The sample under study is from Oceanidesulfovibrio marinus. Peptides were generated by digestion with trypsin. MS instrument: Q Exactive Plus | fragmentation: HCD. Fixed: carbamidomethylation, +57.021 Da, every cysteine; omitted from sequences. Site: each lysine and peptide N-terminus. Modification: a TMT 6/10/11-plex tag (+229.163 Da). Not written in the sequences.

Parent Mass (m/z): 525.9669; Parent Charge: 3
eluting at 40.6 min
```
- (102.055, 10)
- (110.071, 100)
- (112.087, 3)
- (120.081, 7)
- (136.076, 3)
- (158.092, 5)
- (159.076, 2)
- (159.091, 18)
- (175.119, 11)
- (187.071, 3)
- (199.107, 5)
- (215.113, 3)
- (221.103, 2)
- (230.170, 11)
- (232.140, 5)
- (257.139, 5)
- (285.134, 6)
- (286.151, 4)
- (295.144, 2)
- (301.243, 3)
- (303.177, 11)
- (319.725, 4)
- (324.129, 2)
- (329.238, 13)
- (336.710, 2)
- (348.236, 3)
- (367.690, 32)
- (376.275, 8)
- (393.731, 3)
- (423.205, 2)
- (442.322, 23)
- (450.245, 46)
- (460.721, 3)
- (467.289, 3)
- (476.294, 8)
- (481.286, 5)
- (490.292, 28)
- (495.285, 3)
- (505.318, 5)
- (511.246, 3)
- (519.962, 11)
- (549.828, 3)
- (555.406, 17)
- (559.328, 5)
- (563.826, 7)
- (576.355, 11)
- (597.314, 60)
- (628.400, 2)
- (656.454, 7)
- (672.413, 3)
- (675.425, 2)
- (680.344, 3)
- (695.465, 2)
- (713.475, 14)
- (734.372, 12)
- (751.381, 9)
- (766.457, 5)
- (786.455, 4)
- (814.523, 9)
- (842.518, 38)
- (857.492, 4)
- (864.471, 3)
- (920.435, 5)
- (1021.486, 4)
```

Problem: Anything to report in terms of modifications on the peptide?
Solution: None.

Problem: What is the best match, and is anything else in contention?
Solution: VILTGEHFFAGR
Probability: 99%
Other candidates: none close

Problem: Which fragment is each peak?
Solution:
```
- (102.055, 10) imm(E)
- (110.071, 100) imm(H)
- (112.087, 3) imm(R-NH3)
- (120.081, 7) imm(F)
- (136.076, 3) ?
- (158.092, 5) y1-NH3
- (159.076, 2) int(TG)
- (159.091, 18) ?
- (175.119, 11) y1
- (187.071, 3) int(GE)
- (199.107, 5) ?
- (215.113, 3) y2-NH3
- (221.103, 2) ?
- (230.170, 11) cleaved tag
- (232.140, 5) y2
- (257.139, 5) int(HF-CO)
- (285.134, 6) int(HF)
- (286.151, 4) y3-NH3
- (295.144, 2) int(FF)
- (301.243, 3) a1
- (303.177, 11) y3
- (319.725, 4) ?
- (324.129, 2) int(GEH)
- (329.238, 13) b1
- (336.710, 2) ?
- (348.236, 3) ?
- (367.690, 32) y6(2+)
- (376.275, 8) ?
- (393.731, 3) ?
- (423.205, 2) y7-H2O(2+)
- (442.322, 23) b2
- (450.245, 46) y4
- (460.721, 3) y8(2+)
- (467.289, 3) ?
- (476.294, 8) ?
- (481.286, 5) b7-H2O(2+)
- (490.292, 28) b7(2+)
- (495.285, 3) ?
- (505.318, 5) ?
- (511.246, 3) y9(2+)
- (519.962, 11) parent-H2O(3+)
- (549.828, 3) ?
- (555.406, 17) b3
- (559.328, 5) ?
- (563.826, 7) b8(2+)
- (576.355, 11) ?
- (597.314, 60) y5
- (628.400, 2) ?
- (656.454, 7) b4
- (672.413, 3) ?
- (675.425, 2) ?
- (680.344, 3) ?
- (695.465, 2) b5-H2O
- (713.475, 14) b5
- (734.372, 12) y6
- (751.381, 9) ?
- (766.457, 5) ?
- (786.455, 4) ?
- (814.523, 9) a6
- (842.518, 38) b6
- (857.492, 4) ?
- (864.471, 3) ?
- (920.435, 5) y8
- (1021.486, 4) y9
```